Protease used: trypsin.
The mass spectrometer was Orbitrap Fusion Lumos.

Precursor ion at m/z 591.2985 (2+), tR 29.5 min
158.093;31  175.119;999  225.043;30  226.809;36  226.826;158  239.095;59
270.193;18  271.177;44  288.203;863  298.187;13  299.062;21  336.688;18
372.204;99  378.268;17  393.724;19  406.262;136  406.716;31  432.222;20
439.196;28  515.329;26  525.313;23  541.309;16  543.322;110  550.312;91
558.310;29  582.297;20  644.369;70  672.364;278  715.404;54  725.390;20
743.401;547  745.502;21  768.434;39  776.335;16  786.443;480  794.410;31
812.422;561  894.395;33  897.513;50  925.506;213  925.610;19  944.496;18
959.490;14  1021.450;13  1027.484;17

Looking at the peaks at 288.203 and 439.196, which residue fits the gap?
The separation is 150.993, consistent with cysteine (C) with trioxidation at residue mass 150.994.

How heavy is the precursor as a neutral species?
First m/z − 1.00728, then × 2: 1180.582 Da.

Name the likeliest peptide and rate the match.
(tmtpro)-THEAC(triox)IR
P(correct): 90%

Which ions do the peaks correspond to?
ion	m/z
y1-17	158.093
y1	175.119
y2-18	270.193
y2-17	271.177
y2	288.203
b4^2	372.204
a1	378.268
b1	406.262
y3	439.196
a2	515.329
b2-18	525.313
b2	543.322
precursor-18^2	582.297
a3	644.369
b3	672.364
a4	715.404
b4-18	725.390
b4	743.401
y6	776.335
b5	894.395